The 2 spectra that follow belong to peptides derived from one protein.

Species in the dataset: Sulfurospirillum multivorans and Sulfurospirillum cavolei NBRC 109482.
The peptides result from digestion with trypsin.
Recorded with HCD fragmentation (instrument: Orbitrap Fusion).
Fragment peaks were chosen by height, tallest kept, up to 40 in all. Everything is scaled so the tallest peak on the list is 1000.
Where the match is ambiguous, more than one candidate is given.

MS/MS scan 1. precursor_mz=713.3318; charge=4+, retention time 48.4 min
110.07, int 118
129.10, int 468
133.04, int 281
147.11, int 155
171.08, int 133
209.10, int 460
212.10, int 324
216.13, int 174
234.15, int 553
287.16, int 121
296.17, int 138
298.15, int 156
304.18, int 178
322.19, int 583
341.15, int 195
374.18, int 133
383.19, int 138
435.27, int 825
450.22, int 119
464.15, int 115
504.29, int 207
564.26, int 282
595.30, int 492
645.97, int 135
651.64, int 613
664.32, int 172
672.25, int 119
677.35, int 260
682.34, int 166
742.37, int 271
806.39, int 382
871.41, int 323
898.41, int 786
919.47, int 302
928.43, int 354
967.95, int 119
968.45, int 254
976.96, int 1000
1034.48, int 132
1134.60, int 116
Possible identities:
* HAIIC(cam)STDPNEESDFSKIEINTDSK [firm, 99%]
Fragment assignments: y1 = 147.11; y2 = 234.15; y4 = 450.22; y5 = 564.26; y6 = 677.35; y7 = 806.39; y8 = 919.47; y10 = 1134.60; y13++ = 742.37; y15++ = 871.41; y16++ = 928.43; y17++ = 976.96; y17+++ = 651.64; y18++ = 1034.48; b2 = 209.10; b3 = 322.19; b4 = 435.27; b5 = 595.30; b5++ = 298.15; b6 = 682.34; b8 = 898.41; y1-H2O = 129.10; y2-H2O = 216.13; y17-H2O++ = 967.95; y17-NH3++ = 968.45; b3-H2O = 304.18; b6-H2O = 664.32; b7-H2O++ = 383.19; int PN = 212.10; int PNE = 341.15; int C(cam)STD = 464.15; int PNEESD = 672.25; imm(H) = 110.07; imm(C(cam)) = 133.04

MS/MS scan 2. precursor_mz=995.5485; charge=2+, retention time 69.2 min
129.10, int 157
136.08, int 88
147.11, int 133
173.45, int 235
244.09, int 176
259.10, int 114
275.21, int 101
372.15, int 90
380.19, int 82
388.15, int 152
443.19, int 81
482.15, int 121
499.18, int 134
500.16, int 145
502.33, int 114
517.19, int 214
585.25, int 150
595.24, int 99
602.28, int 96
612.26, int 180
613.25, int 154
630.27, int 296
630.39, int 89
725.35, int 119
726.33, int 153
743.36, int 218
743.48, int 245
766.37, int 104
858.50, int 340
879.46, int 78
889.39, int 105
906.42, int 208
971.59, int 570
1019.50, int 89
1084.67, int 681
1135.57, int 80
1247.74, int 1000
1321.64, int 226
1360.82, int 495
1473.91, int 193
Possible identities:
* SGNEELLYIIDLQNLKK [firm, 99%]
Fragment assignments: y1 = 147.11; y2 = 275.21; y4 = 502.33; y5 = 630.39; y6 = 743.48; y7 = 858.50; y8 = 971.59; y9 = 1084.67; y10 = 1247.74; y11 = 1360.82; y12 = 1473.91; b3 = 259.10; b4 = 388.15; b5 = 517.19; b6 = 630.27; b7 = 743.36; b8 = 906.42; b9 = 1019.50; y1-H2O = 129.10; b5-H2O = 499.18; b5-NH3 = 500.16; b6-H2O = 612.26; b6-NH3 = 613.25; b7-H2O = 725.35; b7-NH3 = 726.33; b8-NH3 = 889.39; a6 = 602.28; imm(Y) = 136.08
Probable co-eluting peptide: DQQANIDANAALFNSAEAK, 2+, precursor 995.98. Ions: b2 = 244.09; b3 = 372.15; b4 = 443.19; y7 = 766.37; y8 = 879.46; y11 = 1135.57; y13 = 1321.64

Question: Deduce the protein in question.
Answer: Response regulator receiver (SMUL_2404, A0AA86E0E5, Sulfurospirillum multivorans).

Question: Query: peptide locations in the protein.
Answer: SGNEELLYIIDLQNLKK (187-203), HAIICSTDPNEESDFSKIEINTDSK (217-241).

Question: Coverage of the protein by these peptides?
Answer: 42 of 295 residues, which is 14%.